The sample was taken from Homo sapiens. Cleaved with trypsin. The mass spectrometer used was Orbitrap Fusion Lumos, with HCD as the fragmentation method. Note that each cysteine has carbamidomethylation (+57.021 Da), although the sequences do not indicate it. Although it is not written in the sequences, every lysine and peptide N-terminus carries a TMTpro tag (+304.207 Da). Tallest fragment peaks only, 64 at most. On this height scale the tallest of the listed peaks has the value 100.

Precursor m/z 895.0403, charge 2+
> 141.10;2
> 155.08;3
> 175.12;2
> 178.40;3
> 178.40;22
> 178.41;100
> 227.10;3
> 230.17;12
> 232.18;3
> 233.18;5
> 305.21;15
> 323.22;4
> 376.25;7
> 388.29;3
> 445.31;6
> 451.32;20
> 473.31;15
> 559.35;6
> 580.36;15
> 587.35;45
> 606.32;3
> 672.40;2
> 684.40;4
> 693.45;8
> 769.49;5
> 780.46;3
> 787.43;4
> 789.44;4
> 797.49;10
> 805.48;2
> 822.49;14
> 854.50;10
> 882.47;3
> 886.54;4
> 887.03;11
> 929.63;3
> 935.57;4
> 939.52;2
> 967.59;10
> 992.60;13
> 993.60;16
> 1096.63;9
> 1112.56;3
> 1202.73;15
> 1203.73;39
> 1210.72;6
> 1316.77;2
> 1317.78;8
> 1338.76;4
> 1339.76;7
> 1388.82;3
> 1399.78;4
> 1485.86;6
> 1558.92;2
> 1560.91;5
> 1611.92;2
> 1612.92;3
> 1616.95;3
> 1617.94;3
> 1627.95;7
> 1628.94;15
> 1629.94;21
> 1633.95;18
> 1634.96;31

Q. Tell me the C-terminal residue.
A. K, lysine.

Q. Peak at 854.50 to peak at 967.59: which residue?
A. Between the peaks lies a gap of 113.09, matching leucine or isoleucine (L/I), for which the residue mass is 113.08.

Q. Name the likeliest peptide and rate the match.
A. PANPLGIEIEK
ID confidence: near certain, 99%

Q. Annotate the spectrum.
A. intact tag = 305.21 | a2 = 445.31 | y1 = 451.32 | b2 = 473.31 | a3 = 559.35 | y2 = 580.36 | b3 = 587.35 | b4 = 684.40 | y3 = 693.45 | a5 = 769.49 | b5-NH3 = 780.46 | b5 = 797.49 | y4 = 822.49 | b6 = 854.50 | precursor-NH3 2+ = 886.54 | y5 = 935.57 | b7 = 967.59 | y6 = 992.60 | y6 iso1 = 993.60 | b8 = 1096.63 | y8 = 1202.73 | y9 = 1316.77 | b10 = 1338.76

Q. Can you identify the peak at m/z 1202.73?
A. Ion: y8. m/z: 1202.73. Corresponds to the last 8 residues (PLGIEIEK), charge 1+.